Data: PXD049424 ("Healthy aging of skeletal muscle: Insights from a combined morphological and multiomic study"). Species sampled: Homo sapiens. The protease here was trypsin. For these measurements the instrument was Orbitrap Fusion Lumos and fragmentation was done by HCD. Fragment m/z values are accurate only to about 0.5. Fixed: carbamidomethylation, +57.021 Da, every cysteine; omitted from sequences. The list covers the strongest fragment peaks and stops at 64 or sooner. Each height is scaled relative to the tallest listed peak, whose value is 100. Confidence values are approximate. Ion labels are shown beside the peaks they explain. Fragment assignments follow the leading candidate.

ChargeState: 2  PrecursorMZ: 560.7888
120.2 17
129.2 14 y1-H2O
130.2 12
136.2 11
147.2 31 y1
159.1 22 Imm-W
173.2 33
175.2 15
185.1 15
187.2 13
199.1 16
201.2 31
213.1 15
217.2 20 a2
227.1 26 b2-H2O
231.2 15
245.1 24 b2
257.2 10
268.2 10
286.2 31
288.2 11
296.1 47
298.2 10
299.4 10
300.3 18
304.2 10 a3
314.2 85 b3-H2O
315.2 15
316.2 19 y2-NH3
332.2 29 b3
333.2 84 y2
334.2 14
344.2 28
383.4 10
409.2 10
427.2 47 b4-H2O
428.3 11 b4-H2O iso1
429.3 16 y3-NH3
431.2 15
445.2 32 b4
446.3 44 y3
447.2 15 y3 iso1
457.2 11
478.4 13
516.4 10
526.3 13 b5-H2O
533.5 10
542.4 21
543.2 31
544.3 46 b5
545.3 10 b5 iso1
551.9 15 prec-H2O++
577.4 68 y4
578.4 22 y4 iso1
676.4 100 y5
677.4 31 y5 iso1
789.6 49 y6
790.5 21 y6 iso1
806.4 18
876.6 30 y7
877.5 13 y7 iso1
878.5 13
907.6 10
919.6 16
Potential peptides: {"[+27.9949]-DTSLVMLWK": "85%"}
Modified residues: formylation on the N-terminus
Share of listed intensity explained: 62%
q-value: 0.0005
Measured neutral mass: 1119.563 Da